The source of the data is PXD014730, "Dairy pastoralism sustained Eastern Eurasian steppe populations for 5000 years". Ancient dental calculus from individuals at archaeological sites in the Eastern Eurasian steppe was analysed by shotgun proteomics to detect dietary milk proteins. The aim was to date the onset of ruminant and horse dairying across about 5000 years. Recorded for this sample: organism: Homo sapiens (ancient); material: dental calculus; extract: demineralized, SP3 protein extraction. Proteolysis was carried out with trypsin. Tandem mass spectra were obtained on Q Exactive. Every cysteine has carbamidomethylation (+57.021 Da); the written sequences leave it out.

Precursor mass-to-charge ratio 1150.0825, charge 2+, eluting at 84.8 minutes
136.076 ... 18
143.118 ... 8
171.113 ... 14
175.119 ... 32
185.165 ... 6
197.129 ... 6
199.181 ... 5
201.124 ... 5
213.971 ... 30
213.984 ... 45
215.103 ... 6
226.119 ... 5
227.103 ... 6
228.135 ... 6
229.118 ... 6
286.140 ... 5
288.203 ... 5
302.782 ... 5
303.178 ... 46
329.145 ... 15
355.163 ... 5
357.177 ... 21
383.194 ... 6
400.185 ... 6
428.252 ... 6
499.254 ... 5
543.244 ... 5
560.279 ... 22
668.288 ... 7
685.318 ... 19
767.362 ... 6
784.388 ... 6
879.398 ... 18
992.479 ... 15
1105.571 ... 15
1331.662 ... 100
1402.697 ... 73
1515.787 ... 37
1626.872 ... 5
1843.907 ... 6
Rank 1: AVAN[Deamidated]VNDVIAPEIIGFDAADQR
Assignment confidence: confident
Modifications: deamidation on N4 | Theoretical neutral mass: 2298.1492 Da | Precursor mass error: +0.5 ppm | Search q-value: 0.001 | Precursor neutral mass: 2298.150 Da | Residues whose order the peaks leave open: A1-V2, A3-N4, N6-D7, P11-E12, G15-D17, A18-D20
What each peak is:
* 143.118 = a2
* 171.113 = b2
* 175.119 = y1
* 215.103 = int(N[Deamidated]V)
* 227.103 = int(PE)
* 286.140 = int(VAN[Deamidated])
* 303.178 = y2
* 329.145 = int(N[Deamidated]VN)
* 357.177 = b4
* 400.185 = int(AN[Deamidated]VN)
* 560.279 = y5
* 668.288 = b7-NH3
* 685.318 = b7
* 767.362 = b8-NH3
* 784.388 = b8
* 879.398 = y8
* 992.479 = y9
* 1105.571 = y10
* 1331.662 = y12
* 1402.697 = y13
* 1515.787 = y14
* 1843.907 = y17